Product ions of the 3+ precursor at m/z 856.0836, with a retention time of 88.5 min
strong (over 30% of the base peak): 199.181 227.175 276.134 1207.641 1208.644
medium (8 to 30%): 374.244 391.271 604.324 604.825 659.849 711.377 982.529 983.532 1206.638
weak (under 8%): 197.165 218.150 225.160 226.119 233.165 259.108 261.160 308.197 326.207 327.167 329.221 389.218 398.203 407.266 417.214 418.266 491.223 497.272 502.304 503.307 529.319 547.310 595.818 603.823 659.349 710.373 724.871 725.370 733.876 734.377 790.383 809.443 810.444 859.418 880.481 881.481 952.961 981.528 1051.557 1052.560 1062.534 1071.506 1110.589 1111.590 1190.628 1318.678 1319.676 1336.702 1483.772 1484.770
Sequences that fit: {"(+26.02)-VVTVFSVADGYSENNVFYGHHAK": "long shot, 35%"}
Precursor neutral mass: 2565.229 Da
Assigned peaks: a2 at 197.165; y2 at 218.150; b2 at 225.160; b3-H2O at 308.197; b3 at 326.207; b4-H2O at 407.266; y7 at 859.418

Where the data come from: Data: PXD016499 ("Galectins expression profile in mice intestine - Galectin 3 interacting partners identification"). Sample organism: Mus musculus. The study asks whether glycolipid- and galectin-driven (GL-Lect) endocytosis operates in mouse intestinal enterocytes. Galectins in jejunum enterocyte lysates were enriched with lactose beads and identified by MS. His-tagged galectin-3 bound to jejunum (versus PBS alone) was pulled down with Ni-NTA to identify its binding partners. Experimental condition: strain: C57BL/6; material: jejunum enterocytes. Protein cleavage by trypsin. Precursors were fragmented using HCD.